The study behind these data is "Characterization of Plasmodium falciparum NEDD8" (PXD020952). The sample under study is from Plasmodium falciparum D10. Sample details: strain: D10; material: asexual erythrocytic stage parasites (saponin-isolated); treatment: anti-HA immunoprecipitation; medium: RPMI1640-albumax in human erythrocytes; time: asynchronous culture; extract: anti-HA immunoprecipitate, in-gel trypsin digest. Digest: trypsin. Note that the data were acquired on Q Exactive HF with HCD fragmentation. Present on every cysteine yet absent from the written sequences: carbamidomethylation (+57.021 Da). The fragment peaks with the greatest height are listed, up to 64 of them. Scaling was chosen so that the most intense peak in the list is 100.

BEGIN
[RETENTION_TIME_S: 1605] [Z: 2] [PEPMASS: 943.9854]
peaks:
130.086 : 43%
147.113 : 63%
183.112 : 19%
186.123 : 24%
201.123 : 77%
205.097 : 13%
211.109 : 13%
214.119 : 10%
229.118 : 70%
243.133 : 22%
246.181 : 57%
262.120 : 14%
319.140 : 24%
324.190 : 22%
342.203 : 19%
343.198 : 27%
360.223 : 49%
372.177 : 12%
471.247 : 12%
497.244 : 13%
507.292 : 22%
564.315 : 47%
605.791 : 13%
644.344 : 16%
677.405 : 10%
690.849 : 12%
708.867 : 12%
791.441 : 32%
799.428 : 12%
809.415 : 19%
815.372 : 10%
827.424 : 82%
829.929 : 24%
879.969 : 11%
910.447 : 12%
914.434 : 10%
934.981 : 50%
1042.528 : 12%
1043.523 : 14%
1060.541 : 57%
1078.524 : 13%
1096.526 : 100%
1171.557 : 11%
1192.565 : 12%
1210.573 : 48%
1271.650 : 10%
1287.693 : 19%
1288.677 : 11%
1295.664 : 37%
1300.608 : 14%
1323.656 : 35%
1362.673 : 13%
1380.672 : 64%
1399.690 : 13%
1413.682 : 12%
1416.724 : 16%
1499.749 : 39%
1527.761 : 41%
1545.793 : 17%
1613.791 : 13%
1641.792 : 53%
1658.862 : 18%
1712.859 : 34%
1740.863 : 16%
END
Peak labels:
ion	m/z
y1	147.113
y2	246.181
y3	360.223
y4	507.292
y5	564.315
y6	677.405
y7	791.441
y10	1060.541
y12	1287.693
y12++	644.344
y13	1416.724
y13++	708.867
y15	1658.862
y15++	829.929
b2	229.118
b3	342.203
b4	471.247
b7	827.424
b10	1096.526
b11	1210.573
b11++	605.791
b12	1323.656
b13	1380.672
b13++	690.849
b14	1527.761
b15	1641.792
b16	1740.863
y1-NH3	130.086
y3-NH3	343.198
y10-H2O	1042.528
y10-NH3	1043.523
y13-NH3	1399.690
b2-H2O	211.109
b3-H2O	324.190
b7-H2O	809.415
b10-H2O	1078.524
b11-H2O	1192.565
b13-H2O	1362.673
a2	201.123
a7	799.428
a12	1295.664
a14	1499.749
a15	1613.791
a16	1712.859
precursor-H2O++	934.981
internal NV-CO	186.123
internal GF	205.097
internal NV	214.119
internal LE	243.133
internal FN	262.120
internal GFN	319.140
internal LEE	372.177
Interpretation: EVLEEARPGDNIGFNVK
Certainty: 99%
Mods: none
Elemental formula: C82H131N23O28
Cleavages seen: 12 of 16
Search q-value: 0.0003
Organism: Plasmodium falciparum
Precursor neutral mass: 1885.956 Da
Order not fixed by the main ion series: E1-V2, A6-R7, P8-D10